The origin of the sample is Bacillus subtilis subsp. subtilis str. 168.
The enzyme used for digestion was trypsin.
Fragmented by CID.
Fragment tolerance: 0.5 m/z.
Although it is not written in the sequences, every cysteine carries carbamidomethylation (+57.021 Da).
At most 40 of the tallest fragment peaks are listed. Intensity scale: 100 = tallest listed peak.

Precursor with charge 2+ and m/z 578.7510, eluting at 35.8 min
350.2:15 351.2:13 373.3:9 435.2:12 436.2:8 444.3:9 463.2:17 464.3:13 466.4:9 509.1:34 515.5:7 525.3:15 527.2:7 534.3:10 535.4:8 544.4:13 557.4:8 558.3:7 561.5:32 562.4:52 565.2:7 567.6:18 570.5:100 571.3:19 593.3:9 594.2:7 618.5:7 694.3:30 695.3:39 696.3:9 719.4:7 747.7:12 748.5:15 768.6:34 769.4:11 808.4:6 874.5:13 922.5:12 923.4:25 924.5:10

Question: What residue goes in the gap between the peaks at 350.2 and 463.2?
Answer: The peaks are 113.0 apart, matching leucine or isoleucine (L/I) with residue mass 113.1.

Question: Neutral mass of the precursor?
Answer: Take the m/z, subtract 1.00728, multiply what remains by 2, and you get 1155.487 Da.

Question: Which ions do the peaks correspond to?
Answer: {"464.3": "y3+ +CER", "593.3": "y4+ +E", "694.3": "y5+ +T", "922.5": "y7+ +DI", "350.2": "b3+ +YAD", "463.2": "b4+ +I", "435.2": "a4+"}

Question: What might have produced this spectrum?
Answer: YADITECER
ID confidence: 99%

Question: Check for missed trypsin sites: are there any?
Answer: Count: 0.